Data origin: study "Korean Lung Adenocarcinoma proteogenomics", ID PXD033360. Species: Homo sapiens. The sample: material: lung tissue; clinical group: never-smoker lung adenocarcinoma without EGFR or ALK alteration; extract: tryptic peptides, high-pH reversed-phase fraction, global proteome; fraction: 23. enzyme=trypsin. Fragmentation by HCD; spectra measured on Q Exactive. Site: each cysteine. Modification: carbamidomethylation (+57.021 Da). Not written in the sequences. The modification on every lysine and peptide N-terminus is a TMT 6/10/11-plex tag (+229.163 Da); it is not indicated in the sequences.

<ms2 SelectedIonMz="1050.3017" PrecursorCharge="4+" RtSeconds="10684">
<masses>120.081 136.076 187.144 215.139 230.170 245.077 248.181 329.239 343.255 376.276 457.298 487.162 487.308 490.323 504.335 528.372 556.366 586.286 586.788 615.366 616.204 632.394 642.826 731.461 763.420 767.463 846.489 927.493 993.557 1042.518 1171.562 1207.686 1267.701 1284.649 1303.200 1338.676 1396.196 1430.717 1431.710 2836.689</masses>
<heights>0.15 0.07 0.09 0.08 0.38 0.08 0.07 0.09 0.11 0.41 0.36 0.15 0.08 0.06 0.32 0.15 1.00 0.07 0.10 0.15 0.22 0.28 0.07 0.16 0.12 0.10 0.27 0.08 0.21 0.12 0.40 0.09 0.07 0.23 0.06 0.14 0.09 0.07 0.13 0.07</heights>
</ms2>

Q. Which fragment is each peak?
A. 120.081 [Imm-F], 136.076 [Imm-Y], 187.144 [internal IT-CO], 215.139 [internal IT], 230.170 [whole tag], 245.077 [internal DE], 329.239 [b1], 376.276 [y1], 457.298 [b2], 487.162 [internal PNCD], 487.308 [y2-NH3], 504.335 [y2], 528.372 [a3], 556.366 [b3], 615.366 [y3-NH3], 616.204 [internal PNCDE], 632.394 [y3], 731.461 [y4], 767.463 [b5], 846.489 [y5], 927.493 [b6], 993.557 [y6], 1042.518 [b7], 1171.562 [b8], 1207.686 [y8], 1284.649 [b9], 1338.676 [b22²⁺], 1396.196 [b23²⁺], 1430.717 [b24-H2O²⁺], 1431.710 [b10]

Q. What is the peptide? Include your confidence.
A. {"VQVPNCDEIFYAGTGNLLLRDADSITLFDVQQK": "near certain, 99%"}

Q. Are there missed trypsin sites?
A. 1 (after R20).

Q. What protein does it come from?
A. Coatomer subunit alpha (COPA, P53621), residues 448 to 480.